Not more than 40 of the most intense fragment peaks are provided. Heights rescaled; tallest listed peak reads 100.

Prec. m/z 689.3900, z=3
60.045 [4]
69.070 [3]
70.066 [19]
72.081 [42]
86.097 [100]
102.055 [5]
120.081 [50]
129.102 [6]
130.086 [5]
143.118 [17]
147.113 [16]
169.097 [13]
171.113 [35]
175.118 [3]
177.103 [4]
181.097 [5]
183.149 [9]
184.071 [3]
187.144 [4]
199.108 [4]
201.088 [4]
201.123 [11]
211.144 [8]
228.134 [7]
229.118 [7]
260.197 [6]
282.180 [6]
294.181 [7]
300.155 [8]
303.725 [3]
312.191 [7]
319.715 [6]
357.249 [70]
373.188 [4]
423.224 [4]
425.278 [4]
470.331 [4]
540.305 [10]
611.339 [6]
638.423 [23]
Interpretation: VAEPTLIDIGSGAGFPAIPLK [90%]
Modified residues: none; Precursor mass error: +1.1 ppm; Matched intensity: 94%; Backbone bonds with an ion: 8 of 20; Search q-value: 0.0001
Assignments: 147.113 -> y1 | 260.197 -> y2 | 357.249 -> y3 | 470.331 -> y4 | 638.423 -> y6 | 319.715 -> y6++ | 171.113 -> b2 | 300.155 -> b3 | 611.339 -> b6 | 129.102 -> y1-H2O | 130.086 -> y1-NH3 | 143.118 -> a2 | 169.097 -> internal-PA | 181.097 -> internal-PT-H2O | 183.149 -> internal-IP-CO | 199.108 -> internal-PT | 201.088 -> internal-AE | 201.123 -> internal-ID-CO | 211.144 -> internal-IP | 229.118 -> internal-ID | 282.180 -> internal-PAI | 294.181 -> internal-PTL-H2O | 312.191 -> internal-PTL | 373.188 -> internal-AGFP | 425.278 -> internal-PTLI | 540.305 -> internal-PTLID | 60.045 -> imm. S | 70.066 -> imm. P | 72.081 -> imm. V | 86.097 -> imm. L/I | 102.055 -> imm. E | 120.081 -> imm. F

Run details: organism=Fructobacillus tropaeoli. Conditions of this sample: strain: CRL 2034; material: cell-free extract; medium: MRSf; time: 24 h growth; extract: size-exclusion chromatography selenium peak fraction, trypsin digest. The digesting enzyme was trypsin. MS instrument: Q Exactive HF | fragmentation: HCD.